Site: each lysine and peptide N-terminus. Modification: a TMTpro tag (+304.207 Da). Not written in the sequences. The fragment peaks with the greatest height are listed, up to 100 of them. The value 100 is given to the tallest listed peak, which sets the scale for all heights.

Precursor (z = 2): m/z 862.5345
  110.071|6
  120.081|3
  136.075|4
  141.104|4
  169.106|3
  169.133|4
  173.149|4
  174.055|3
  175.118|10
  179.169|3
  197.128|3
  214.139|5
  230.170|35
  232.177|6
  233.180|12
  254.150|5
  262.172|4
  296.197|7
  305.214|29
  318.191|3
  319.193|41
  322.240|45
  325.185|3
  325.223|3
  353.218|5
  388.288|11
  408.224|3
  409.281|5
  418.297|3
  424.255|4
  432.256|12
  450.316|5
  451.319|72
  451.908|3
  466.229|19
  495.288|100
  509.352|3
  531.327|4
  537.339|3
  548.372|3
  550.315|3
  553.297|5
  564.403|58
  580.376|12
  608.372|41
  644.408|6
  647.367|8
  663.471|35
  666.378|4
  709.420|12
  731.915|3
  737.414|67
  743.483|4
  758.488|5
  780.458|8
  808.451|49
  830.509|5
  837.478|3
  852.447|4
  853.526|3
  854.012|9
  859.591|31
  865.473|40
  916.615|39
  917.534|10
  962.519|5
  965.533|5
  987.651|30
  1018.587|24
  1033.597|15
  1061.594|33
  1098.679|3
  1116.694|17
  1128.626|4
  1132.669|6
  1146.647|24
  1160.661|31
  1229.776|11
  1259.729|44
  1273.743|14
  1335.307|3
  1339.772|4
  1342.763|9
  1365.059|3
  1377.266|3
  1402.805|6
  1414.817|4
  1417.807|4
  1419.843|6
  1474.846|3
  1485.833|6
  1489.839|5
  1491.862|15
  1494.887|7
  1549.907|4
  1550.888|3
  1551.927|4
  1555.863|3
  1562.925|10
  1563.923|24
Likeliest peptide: W[+3.9949]IEAGPVVLK (90%)
Modifications: oxidation to kynurenine on W1; Molecular formula: C69[13C]14H136N14[15N]4O20; Theoretical neutral mass: 1723.0529 Da; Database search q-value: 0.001; Protein: Inactive tyrosine-protein kinase 7 (Ptk7, Q8BKG3); Organism: Mus musculus; Neutral mass: 1723.054 Da
Assigned peaks: {"y1": 451.319, "y2": 564.403, "y3": 663.471, "y5": 859.591, "y6": 916.615, "y7": 987.651, "y8": 1116.694, "y9": 1229.776, "b1": 495.288, "b2": 608.372, "b3": 737.414, "b4": 808.451, "b5": 865.473, "b6": 962.519, "b7": 1061.594, "b8": 1160.661, "b9": 1273.743, "y8-H2O": 1098.679, "a2": 580.376, "a3": 709.420, "a4": 780.458, "a5": 837.478, "a7": 1033.597, "a8": 1132.669, "precursor-H2O 2+": 853.526, "precursor-NH3 2+": 854.012, "PV-CO internal": 169.133, "PV internal": 197.128, "GPV internal": 254.150, "PVV internal": 296.197, "AGPV internal": 325.185, "GPVV internal": 353.218, "PVVL internal": 409.281, "tag ion": 305.214}

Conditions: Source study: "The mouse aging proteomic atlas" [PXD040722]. In terms of species, the sample is from Mus musculus. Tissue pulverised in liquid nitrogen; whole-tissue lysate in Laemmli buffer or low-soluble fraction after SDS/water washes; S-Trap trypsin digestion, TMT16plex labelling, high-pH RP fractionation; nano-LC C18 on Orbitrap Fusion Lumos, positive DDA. Recorded for this sample: strain: C57BL/6J; genotype: wild type; mixed in run: ages 6, 15, 24 and 30 months. Proteolysis: trypsin. Instrument used: Orbitrap Fusion Lumos.